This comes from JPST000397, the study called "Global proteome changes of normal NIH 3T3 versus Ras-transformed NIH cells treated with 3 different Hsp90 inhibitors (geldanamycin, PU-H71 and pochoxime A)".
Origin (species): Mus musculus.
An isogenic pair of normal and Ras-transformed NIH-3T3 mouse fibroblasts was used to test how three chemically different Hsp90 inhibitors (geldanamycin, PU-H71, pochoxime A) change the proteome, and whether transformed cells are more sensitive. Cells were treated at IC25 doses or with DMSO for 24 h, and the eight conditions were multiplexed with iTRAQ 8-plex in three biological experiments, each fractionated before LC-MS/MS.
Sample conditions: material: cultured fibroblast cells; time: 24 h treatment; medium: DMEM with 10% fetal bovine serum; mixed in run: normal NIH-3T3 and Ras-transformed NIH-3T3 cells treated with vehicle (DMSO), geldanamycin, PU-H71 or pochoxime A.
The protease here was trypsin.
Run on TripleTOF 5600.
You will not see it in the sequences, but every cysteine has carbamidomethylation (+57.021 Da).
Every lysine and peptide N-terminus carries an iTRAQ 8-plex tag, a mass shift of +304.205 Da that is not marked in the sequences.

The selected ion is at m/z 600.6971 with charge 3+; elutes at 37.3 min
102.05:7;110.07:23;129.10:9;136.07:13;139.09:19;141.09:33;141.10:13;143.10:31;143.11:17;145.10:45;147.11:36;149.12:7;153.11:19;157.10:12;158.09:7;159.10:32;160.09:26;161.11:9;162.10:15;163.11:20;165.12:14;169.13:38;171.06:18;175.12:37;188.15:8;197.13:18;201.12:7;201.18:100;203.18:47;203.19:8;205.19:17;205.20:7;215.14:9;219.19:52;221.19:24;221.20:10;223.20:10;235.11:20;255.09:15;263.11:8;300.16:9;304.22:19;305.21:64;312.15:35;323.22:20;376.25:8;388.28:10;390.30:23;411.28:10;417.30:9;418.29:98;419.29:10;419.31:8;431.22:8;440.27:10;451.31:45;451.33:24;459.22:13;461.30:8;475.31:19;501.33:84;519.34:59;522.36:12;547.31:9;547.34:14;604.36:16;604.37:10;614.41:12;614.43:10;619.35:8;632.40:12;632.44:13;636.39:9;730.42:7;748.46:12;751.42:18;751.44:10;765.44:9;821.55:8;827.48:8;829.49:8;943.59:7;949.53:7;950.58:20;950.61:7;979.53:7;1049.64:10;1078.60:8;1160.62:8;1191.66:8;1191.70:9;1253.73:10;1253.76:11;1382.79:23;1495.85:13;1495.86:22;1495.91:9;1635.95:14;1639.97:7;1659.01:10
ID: IEGFVETLKR, confident, 99%
Precursor error: -4.0 ppm
Share of listed intensity explained: 21%
Backbone bonds with an ion: 7 of 9
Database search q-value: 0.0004
Protein match: Translation initiation factor eIF2B subunit beta (Eif2b2, Q99LD9)
Position in protein: 15-24
Species: Mus musculus
Observed mass: 1799.069 Da
Marked peaks: 102.05 -> imm. E, 175.12 -> y1, 305.21 -> whole tag, 390.30 -> a1, 411.28 -> y4(2+), 418.29 -> b1, 519.34 -> a2, 547.34 -> b2, 604.36 -> b3, 751.42 -> b4, 821.55 -> y4, 950.61 -> y5, 979.53 -> b6, 1253.76 -> y8, 1382.79 -> y9